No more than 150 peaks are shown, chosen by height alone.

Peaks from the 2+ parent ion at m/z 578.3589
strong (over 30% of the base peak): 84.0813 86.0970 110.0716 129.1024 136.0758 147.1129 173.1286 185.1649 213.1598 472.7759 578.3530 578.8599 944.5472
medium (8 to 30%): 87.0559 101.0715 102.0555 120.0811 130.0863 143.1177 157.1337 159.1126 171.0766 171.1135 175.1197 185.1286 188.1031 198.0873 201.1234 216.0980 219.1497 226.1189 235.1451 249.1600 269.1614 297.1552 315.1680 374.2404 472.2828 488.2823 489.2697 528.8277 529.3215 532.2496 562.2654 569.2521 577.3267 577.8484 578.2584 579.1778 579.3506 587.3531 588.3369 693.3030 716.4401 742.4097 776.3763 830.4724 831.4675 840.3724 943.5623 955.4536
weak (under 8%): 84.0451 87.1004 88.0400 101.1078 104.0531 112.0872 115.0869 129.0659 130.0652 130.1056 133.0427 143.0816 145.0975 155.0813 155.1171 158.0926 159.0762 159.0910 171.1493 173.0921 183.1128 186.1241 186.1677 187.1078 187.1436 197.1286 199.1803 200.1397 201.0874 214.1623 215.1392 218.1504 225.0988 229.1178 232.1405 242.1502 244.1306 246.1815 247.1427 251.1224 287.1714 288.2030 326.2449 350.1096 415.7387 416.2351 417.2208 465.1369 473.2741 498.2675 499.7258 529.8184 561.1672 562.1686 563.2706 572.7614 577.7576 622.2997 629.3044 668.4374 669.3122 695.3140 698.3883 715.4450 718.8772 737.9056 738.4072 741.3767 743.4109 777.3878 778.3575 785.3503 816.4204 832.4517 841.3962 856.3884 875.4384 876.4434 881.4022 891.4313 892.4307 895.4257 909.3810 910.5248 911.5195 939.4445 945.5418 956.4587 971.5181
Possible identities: {"VLLDKVNGAVK": "99%"}
PTMs: none
Elemental formula: C52H94N14O15
Calculated mass: 1154.7023 Da
Backbone bonds with an ion: 9 of 10
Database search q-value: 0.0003
Order not fixed by the main ion series: G8-A9
Marked peaks: 84.0813 K-17 immonium | 86.0970 L/I immonium | 87.0559 N immonium | 87.1004 L/I immonium iso1 | 88.0400 D immonium | 101.1078 K immonium | 129.1024 y1-18 | 130.0863 y1-17 | 130.1056 y1-18 iso1 | 147.1129 y1 | 185.1649 a2 | 186.1677 a2 iso1 | 213.1598 b2 | 214.1623 b2 iso1 | 246.1815 y2 | 326.2449 b3 | 374.2404 y4 | 415.7387 y8^2 | 472.2828 y9^2 | 488.2823 y5 | 528.8277 y10^2 | 587.3531 y6 | 668.4374 b6 | 715.4450 y7 | 830.4724 y8 | 910.5248 b9 | 943.5623 y9

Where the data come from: Cleaved with trypsin.